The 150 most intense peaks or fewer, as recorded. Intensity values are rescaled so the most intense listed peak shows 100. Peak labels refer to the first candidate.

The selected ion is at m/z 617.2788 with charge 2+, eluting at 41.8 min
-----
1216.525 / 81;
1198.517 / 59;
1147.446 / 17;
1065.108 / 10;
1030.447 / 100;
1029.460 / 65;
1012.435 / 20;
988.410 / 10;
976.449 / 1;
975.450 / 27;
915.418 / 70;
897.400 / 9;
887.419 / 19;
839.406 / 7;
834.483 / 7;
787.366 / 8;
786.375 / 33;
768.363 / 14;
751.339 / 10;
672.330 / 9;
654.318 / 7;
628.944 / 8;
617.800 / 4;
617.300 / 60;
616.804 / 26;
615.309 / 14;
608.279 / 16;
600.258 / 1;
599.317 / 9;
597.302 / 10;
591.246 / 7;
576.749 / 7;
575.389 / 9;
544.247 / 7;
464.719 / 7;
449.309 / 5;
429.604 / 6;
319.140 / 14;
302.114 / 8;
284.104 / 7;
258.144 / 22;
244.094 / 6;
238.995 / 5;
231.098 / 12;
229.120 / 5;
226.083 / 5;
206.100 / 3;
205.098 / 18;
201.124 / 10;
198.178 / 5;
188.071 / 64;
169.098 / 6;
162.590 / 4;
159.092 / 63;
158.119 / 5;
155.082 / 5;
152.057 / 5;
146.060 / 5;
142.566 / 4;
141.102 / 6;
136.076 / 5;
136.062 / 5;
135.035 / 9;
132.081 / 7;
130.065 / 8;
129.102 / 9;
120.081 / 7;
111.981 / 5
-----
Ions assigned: 159.092 -> W immonium; 201.124 -> a2; 205.098 -> y1; 206.100 -> y1 M+1; 229.120 -> b2; 302.114 -> y2-NH3; 319.140 -> y2; 544.247 -> y9-NH3²⁺; 597.302 -> b5-H2O; 608.279 -> precursor-H2O²⁺; 615.309 -> b5; 654.318 -> b6-H2O; 672.330 -> b6; 768.363 -> b7-H2O; 786.375 -> b7; 887.419 -> a8; 897.400 -> b8-H2O; 915.418 -> b8; 988.410 -> y8-NH3; 1012.435 -> b9-NH3; 1029.460 -> b9
Candidate sequences:
  EVRTEGNENW	almost certain
Modified residues: none
Error: +0.7 ppm
Intensity explained: 38%
Cleavages seen: 6 of 9
Precursor neutral mass: 1232.543 Da

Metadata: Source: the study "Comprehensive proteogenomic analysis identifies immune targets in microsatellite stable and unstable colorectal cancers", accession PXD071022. Sample source (organism): Homo sapiens. The peptides under study were measured in the absence of a protease digestion step. The data come from Orbitrap Ascend.